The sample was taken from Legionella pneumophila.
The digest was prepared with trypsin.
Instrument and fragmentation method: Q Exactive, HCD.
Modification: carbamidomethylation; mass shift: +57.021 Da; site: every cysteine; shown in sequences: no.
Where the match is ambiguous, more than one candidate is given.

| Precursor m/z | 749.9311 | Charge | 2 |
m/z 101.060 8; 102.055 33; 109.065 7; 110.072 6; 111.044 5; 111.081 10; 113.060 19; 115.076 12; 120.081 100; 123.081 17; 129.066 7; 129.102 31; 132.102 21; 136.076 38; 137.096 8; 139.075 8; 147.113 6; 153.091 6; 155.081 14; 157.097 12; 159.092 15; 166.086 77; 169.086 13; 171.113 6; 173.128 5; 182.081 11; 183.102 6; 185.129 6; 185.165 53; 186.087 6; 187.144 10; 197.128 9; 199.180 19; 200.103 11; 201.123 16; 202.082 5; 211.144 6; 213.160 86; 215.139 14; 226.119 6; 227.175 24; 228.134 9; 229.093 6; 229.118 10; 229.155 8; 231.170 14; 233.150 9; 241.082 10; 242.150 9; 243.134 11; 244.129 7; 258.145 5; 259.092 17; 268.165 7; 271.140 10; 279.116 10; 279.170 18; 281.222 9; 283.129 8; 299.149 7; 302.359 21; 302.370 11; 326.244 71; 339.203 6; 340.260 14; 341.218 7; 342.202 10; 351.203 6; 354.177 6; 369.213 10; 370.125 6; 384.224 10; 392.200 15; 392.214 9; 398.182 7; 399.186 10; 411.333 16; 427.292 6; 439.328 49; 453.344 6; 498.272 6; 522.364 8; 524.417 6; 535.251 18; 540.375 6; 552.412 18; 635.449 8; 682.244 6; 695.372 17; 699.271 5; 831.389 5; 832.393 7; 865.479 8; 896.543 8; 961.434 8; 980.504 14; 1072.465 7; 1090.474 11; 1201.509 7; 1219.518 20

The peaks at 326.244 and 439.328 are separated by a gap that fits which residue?
The gap comes to 113.084. The residue that fits is leucine or isoleucine (L/I), residue mass 113.084.

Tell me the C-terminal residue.
Leucine or isoleucine, written L/I.

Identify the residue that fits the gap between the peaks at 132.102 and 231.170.
Here the gap is 99.068, a match for valine (V) with its residue mass of 99.068.

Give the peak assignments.
* 132.102 = y1+ +L
* 231.170 = y2+ +V
* 213.160 = b2+ +VI
* 326.244 = b3+ +I
* 439.328 = b4+ +L
* 552.412 = b5+ +L
* 896.543 = b9+
* 635.449 = b6-H2O+
* 185.165 = a2+
* 411.333 = a4+
* 524.417 = a5+
* 226.119 = SGV-H2O internal
* 244.129 = SGV internal
* 340.260 = IIL internal
* 453.344 = IILL internal

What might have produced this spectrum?
VIILLTDGANNSGVL
Posterior probability: 0.99
Close rivals: -

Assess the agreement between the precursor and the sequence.
Theoretical m/z = 749.9274, thus error = +4.9 ppm.